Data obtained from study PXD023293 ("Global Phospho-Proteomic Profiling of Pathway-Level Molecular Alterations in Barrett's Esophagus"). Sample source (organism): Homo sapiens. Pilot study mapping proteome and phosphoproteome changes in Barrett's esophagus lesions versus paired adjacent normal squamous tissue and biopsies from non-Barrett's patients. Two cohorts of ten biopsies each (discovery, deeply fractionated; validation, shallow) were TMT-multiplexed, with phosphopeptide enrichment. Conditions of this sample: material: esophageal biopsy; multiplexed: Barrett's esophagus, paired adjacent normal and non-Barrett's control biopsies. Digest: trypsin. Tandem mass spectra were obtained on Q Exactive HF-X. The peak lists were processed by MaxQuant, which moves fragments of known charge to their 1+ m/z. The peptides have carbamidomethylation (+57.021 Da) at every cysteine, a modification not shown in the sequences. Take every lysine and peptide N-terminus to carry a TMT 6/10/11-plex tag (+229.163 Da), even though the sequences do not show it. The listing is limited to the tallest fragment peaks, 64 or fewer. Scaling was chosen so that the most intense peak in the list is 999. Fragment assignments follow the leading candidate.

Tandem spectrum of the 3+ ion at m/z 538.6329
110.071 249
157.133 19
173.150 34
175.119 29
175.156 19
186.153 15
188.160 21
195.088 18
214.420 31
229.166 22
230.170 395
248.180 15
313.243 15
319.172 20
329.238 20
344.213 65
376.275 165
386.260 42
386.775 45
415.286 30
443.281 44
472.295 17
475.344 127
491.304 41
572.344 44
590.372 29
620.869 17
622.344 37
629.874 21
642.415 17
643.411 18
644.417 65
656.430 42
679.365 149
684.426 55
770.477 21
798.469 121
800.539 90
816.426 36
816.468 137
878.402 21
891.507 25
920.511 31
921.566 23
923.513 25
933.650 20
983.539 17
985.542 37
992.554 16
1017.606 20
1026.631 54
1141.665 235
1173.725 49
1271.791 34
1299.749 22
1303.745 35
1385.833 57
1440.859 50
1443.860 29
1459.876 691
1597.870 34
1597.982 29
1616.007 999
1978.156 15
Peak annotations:
- cleaved tag, 230.170
- H immonium, 110.071
- y1, 376.275
- y4, 679.365
- b6, 798.469
- b5, 684.426
- a5, 656.430
- b2, 386.260
- y2, 491.304
- y3, 622.344
- y5, 816.426
- a6, 770.477
- b8, 992.554
Rank 1: GVQGLNHGMDK - 98%
Mods: only the fixed ones | Calculated monoisotopic mass: 1612.8761 Da | Intensity explained: 28% | Cleavages seen: 7 of 10 | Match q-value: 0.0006 | Protein match: Suprabasin (SBSN, Q6UWP8) | Residues: 86-96 | Taxon: Homo sapiens | Measured neutral mass: 1612.877 Da